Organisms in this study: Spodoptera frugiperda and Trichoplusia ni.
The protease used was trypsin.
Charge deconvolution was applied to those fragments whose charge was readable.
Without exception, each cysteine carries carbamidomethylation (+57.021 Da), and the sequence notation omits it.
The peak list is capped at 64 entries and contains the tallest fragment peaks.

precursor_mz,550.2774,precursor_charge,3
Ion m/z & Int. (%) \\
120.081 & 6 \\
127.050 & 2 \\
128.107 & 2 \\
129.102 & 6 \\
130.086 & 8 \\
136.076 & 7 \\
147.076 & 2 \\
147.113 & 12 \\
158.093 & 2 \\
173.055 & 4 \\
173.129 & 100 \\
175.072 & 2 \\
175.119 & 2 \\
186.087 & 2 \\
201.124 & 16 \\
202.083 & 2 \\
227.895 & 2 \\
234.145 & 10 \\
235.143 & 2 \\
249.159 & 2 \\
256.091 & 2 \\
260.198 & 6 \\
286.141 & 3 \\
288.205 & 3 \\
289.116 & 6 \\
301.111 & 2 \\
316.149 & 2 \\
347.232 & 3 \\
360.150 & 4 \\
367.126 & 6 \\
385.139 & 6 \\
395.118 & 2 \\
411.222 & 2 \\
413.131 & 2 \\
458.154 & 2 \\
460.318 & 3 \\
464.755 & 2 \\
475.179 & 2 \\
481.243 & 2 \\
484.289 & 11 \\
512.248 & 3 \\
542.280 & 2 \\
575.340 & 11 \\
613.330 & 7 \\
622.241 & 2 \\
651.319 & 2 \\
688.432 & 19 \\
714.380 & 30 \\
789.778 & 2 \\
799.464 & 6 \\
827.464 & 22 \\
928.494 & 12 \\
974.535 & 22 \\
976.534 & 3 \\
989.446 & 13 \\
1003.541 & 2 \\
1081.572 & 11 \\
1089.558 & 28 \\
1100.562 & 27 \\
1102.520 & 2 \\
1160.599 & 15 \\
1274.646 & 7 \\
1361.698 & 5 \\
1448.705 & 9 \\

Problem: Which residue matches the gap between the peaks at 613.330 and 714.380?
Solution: It works out to 101.050, which fits threonine (T) (residue mass 101.048).

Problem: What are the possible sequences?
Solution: SISSNADFLTEHISK
Reliability: near certain, 99%

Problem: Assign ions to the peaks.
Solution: 120.081: imm. F, 129.102: y_1-H2O, 130.086: y_1-NH3, 147.076: SS-CO internal, 147.113: y_1, 158.093: NA-CO internal, 173.129: a_2, 175.072: SS internal, 186.087: NA internal, 201.124: b_2, 202.083: SN internal, 234.145: y_2, 289.116: SSN internal, 347.232: y_3, 360.150: SSNA internal, 481.243: LTEH internal, 484.289: y_4, 613.330: y_5, 714.380: y_6, 827.464: y_7, 974.535: y_8, 1089.558: y_9, 1160.599: y_10, 1274.646: y_11, 1448.705: y_13

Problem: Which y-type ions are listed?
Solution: y1, y2, y3, y4, y5, y6, y7, y8, y9, y10, y11 and y13.

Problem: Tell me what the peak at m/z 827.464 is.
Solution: m/z 827.464 = y_7; the last 7 residues (LTEHISK), charge 1+.

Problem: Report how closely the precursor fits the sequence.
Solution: Error 0.0 ppm vs. calculated m/z 550.2774.